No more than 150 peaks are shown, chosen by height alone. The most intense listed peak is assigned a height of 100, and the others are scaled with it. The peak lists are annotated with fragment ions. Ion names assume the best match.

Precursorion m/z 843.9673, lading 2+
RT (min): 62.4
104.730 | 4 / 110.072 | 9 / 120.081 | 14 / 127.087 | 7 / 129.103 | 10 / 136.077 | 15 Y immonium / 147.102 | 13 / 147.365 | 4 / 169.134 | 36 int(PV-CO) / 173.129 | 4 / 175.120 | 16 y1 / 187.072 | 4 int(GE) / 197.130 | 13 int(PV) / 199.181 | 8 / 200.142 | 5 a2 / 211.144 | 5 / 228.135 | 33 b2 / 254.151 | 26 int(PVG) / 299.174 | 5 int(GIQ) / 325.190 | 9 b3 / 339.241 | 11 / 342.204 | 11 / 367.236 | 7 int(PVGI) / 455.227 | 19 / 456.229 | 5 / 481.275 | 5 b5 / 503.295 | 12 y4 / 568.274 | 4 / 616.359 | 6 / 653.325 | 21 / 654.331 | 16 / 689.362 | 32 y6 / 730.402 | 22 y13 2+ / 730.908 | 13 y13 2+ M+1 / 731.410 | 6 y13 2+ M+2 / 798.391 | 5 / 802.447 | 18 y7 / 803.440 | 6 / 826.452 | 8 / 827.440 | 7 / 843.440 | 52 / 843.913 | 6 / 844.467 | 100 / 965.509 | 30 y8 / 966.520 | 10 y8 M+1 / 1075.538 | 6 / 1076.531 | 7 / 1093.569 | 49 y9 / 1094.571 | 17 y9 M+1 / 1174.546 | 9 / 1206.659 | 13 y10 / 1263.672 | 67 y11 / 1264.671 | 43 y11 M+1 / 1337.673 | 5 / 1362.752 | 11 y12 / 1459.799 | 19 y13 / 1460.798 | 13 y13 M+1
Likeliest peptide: INPVGIQYLGESLQR [near certain]
PTMs: none
Molecular formula: C75H123N21O23
Monoisotopic mass: 1685.9101 Da
Bonds covered: 10 of 14
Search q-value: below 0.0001
Precursor neutral mass: 1685.920 Da

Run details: Sample origin: Saccharomyces cerevisiae. Sample conditions: material: mitochondria; genotype: wild type; method: Orbitrap Exploris 480, DDA positive mode. Digestion enzyme: trypsin. Acquired with HCD fragmentation.